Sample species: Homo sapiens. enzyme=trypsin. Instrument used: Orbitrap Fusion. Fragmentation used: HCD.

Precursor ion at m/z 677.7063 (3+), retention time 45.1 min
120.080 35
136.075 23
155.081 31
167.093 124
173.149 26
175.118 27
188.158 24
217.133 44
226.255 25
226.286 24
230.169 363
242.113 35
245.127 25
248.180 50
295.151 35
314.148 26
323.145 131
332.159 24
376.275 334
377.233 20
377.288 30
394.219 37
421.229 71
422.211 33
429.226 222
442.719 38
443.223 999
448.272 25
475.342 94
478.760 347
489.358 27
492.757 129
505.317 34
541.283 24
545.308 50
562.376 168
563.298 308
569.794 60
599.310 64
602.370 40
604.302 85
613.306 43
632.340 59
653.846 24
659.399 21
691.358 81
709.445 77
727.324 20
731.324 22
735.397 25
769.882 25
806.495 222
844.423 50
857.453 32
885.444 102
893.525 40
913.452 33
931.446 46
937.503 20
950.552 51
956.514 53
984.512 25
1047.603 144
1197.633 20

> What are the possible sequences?
1) [+229.1629]-FADQH[+57.0215]VPGSPFSVK[+229.1629] | 90%

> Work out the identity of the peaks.
376.275 = y1 | 475.342 = y2 | 562.376 = y3 | 709.445 = y4 | 806.495 = y5 | 893.525 = y6 | 950.552 = y7 | 1047.603 = y8 | 377.233 = b1 | 448.272 = b2 | 563.298 = b3 | 691.358 = b4 | 885.444 = b5 | 443.223 = b5 2+ | 984.512 = b6 | 492.757 = b6 2+ | 541.283 = b7 2+ | 569.794 = b8 2+ | 613.306 = b9 2+ | 604.302 = b9-H2O 2+ | 769.882 = b12-H2O 2+ | 956.514 = a6 | 155.081 = int PG | 217.133 = int PF-CO | 242.113 = int PGS | 245.127 = int PF | 295.151 = int QH[+57.0215]-CO | 314.148 = int SPF-H2O | 323.145 = int QH[+57.0215] | 332.159 = int SPF | 422.211 = int QH[+57.0215]V | 120.080 = immonium F | 230.169 = intact tag

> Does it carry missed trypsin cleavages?
It has none.

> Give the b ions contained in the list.
b1, b2, b3, b4, b5, b6, b7, b8 and b9.

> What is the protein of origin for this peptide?
Filamin-A (FLNA, P21333), residues 2120 to 2133.